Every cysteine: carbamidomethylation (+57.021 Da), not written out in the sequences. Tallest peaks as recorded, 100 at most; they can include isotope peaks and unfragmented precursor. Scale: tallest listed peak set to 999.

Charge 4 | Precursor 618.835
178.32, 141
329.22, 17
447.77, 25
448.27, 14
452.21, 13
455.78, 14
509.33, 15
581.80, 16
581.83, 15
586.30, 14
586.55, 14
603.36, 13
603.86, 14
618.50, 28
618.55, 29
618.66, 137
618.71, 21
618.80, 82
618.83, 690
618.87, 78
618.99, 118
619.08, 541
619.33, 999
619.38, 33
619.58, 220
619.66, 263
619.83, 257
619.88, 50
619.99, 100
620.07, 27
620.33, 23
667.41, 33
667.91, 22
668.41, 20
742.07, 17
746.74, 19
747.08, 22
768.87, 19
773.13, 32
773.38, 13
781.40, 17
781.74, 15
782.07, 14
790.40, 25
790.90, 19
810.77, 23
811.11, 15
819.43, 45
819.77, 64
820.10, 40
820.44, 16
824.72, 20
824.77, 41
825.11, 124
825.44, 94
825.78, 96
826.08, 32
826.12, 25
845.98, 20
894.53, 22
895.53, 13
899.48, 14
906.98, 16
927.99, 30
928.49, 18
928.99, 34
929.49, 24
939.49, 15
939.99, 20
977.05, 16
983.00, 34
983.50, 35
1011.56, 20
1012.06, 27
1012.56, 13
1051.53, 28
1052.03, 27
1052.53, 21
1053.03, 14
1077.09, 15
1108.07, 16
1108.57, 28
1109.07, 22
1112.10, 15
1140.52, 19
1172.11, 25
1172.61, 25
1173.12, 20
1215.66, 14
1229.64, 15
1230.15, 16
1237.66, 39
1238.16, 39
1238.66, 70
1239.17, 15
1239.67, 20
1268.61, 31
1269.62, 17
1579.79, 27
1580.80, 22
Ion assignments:
447.77 z8++
448.27 z8++ M+1
452.21 c4
455.78 y8++
509.33 z4
603.36 z11++
603.86 z11++ M+1
618.83 parent++++
619.08 parent++++ M+1
619.33 parent++++ M+2
619.58 parent++++ M+3
667.41 z12++
667.91 z12++ M+1
668.41 z12++ M+2
746.74 y20+++
747.08 y20+++ M+1
773.38 b14-NH3++
790.40 c14++
790.90 c14++ M+1
824.77 parent+++
845.98 z15++
894.53 z8
895.53 z8+H
939.49 c17++
939.99 c17++ M+1
983.00 c18++
983.50 c18++ M+1
1011.56 z18++
1012.06 z18++ M+1
1012.56 z18++ M+2
1051.53 c19++
1052.03 c19++ M+1
1052.53 c19++ M+2
1053.03 c19++ M+3
1108.07 c20++
1108.57 c20++ M+1
1109.07 c20++ M+2
1140.52 c10
1172.11 c21++
1172.61 c21++ M+1
1173.12 c21++ M+2
1268.61 c11
1269.62 c11 M+1
1579.79 c14
1580.80 c14 M+1
Candidate peptides:
- YAAEAYPELDKLPTNALSHLKK (high)
Mods: none
Calculated monoisotopic mass: 2471.3060 Da
Share of listed intensity explained: 56%
Backbone bonds with an ion: 11 of 21
Neutral mass: 2471.311 Da
Order not shown by the fragments: Y1-A2, A3-E4, A5-P7, E8-D10, L12-T14, N15-L17

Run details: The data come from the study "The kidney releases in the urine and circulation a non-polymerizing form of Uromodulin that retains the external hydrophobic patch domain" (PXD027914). Experimental condition: organism: Homo sapiens; method: Orbitrap Fusion Lumos, trypsin digest, EThcD. Protein digestion was performed with trypsin. The experiment used EThcD for fragmentation.